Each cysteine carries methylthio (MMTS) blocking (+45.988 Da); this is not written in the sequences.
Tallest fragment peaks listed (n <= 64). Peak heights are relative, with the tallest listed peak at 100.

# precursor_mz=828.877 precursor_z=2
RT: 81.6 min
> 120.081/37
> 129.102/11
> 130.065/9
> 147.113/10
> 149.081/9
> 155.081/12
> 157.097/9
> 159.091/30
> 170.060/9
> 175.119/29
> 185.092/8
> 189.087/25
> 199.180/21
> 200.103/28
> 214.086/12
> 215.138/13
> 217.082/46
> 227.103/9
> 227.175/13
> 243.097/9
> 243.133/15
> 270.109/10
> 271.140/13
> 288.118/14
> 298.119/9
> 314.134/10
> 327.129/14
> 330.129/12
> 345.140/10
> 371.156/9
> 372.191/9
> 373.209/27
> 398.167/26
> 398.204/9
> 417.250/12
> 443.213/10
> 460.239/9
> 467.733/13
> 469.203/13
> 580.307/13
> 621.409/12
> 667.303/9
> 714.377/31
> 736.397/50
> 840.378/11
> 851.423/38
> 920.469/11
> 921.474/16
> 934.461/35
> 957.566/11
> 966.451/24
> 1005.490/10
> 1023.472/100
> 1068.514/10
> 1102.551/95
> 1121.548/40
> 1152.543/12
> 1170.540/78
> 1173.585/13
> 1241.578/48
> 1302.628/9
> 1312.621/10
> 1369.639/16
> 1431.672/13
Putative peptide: SEAGAAFGN(+0.98)DGVYLER (0.99)
Chemical formula: C71H105N19O27
Bonds covered: 12 of 15
Measured neutral mass: 1655.739 Da
Residues whose order the peaks leave open: S1-E2, G11-V12, L14-E15
Assignments: 1023.472: y9 | 1170.540: y10 | 736.397: y6 | 1241.578: y11 | 217.082: b2 | 851.423: y7 | 120.081: F immonium | 175.119: y1 | 200.103: int(AGA) | 398.167: b5-H2O | 189.087: a2 | 966.451: y8 | 1369.639: y13 | 243.133: int(LE) | 288.118: b3 | 327.129: b4-H2O | 215.138: int(LE-CO) | 469.203: b6-H2O | 271.140: int(AGAA) | 580.307: y4 | 417.250: y3 | 129.102: int(GV-CO) | 345.140: b4 | 1312.621: y12 | 270.109: b3-H2O | 157.097: int(GV)

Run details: Sampled organism(s): Marchantia polymorpha. Proteins were cut into peptides with trypsin. Recorded with HCD fragmentation (instrument: Orbitrap Exploris 480).